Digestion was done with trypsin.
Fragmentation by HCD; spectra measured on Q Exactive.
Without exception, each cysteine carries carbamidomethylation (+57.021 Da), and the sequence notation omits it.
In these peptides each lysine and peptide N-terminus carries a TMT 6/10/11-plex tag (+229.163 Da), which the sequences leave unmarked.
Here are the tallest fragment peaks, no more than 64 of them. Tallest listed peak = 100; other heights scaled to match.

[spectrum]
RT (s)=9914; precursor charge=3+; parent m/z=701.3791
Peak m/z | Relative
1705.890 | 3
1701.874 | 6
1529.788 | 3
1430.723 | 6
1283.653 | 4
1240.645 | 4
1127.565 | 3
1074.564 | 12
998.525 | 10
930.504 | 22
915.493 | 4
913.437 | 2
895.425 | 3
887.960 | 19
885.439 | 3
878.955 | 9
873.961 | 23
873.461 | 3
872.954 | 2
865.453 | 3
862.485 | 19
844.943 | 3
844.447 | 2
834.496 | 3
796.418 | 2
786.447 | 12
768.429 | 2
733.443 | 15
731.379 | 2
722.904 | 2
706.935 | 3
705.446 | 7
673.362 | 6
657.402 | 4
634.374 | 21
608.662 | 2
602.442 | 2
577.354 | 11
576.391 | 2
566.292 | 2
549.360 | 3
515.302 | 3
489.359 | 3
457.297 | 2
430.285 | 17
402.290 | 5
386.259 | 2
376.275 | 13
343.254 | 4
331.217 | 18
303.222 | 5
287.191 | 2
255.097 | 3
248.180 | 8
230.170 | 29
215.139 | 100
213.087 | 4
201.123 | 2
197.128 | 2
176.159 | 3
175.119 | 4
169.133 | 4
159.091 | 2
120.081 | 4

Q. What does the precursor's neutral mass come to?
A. With 1.00728 as the proton mass, (m/z − 1.00728) × 3 = 2101.115 Da.

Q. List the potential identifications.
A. TVFGVEPDLTREGGSIPV [99%]

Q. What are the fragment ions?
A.
mz,ion
120.081,imm. F
197.128,y2-H2O
201.123,internal-SI
213.087,internal-PD
215.139,y2
230.170,whole tag
303.222,a1
331.217,b1
402.290,a2
430.285,b2
549.360,a3
577.354,b3
634.374,b4
705.446,a5
722.904,b11++
733.443,b5
834.496,a6
844.447,b14++
844.943,b14++ M+1
862.485,b6
878.955,b15-H2O++
887.960,b15++
915.493,y9
1074.564,b8
1240.645,y12

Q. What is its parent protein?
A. Cytosolic non-specific dipeptidase (CNDP2, Q96KP4), residues 403 to 420.

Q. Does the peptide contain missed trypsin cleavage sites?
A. No cut occurred after R11, so the count is 1.

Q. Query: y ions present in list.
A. y2, y9 and y12.

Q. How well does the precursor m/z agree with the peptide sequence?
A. We calculate m/z 701.3826, so the error is -4.9 ppm.